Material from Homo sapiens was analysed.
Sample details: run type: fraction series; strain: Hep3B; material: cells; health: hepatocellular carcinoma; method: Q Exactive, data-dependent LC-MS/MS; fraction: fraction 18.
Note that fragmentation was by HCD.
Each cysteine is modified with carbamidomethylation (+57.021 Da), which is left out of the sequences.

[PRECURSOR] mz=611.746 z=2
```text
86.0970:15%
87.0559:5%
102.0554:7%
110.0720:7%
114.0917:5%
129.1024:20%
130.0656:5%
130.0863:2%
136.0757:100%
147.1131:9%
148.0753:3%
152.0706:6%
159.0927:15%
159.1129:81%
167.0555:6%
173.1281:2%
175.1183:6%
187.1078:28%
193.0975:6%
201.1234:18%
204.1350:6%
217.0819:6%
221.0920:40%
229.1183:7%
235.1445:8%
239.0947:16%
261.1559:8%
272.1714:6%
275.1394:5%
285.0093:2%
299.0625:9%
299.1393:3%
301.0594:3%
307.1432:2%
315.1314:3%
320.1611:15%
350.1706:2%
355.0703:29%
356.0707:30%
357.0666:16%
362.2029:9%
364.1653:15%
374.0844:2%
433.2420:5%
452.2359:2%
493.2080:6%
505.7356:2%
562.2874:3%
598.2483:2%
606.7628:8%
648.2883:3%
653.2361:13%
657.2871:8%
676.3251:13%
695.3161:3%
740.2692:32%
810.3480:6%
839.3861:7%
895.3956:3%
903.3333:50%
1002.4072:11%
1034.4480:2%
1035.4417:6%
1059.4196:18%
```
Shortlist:
1. YGVYSCEGCK | 99%
Modifications: only the fixed ones | Theoretical neutral mass: 1221.4794 Da | Explained intensity: 44% | Cleavages seen: 9 of 9 | Order taken from the database: none
Matched peaks: 147.11 is y1+ | 307.14 is y2+ | 364.17 is y3+ | 493.21 is y4+ | 653.24 is y5+ | 740.27 is y6+ | 903.33 is y7+ | 1002.41 is y8+ | 1059.42 is y9+ | 221.09 is b2+ | 320.16 is b3+ | 129.10 is y1-H2O+ | 130.09 is y1-NH3+ | 193.10 is a2+ | 350.17 is int. VYS | 102.06 is immonium E | 136.08 is immonium Y